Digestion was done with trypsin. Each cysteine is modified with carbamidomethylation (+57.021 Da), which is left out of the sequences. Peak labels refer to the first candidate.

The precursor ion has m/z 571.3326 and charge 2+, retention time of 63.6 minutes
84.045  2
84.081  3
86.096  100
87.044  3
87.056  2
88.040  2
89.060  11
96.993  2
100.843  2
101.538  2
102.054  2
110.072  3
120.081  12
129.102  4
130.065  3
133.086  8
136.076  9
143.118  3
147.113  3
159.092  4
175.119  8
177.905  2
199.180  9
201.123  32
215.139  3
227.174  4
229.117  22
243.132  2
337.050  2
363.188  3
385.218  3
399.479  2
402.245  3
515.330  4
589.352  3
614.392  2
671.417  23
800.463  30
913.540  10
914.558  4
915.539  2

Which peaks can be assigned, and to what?
175.119 is y1 +R, 402.245 is y3 +NL, 515.330 is y4 +L, 614.392 is y5 +V, 671.417 is y6 +G, 800.463 is y7 +E, 913.540 is y8 +I, 229.117 is b2 +DL, 385.218 is y3-NH3, 88.040 is a1, 201.123 is a2, 199.180 is internal LI-CO, 215.139 is internal IE-CO, 227.174 is internal LI, 243.132 is internal IE, 84.045 is E-H2O immonium, 86.096 is L/I immonium, 87.056 is N immonium, 102.054 is E immonium, 914.558 is y8 isotope

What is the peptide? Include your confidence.
DLIEGVLNLR (prob. 99%)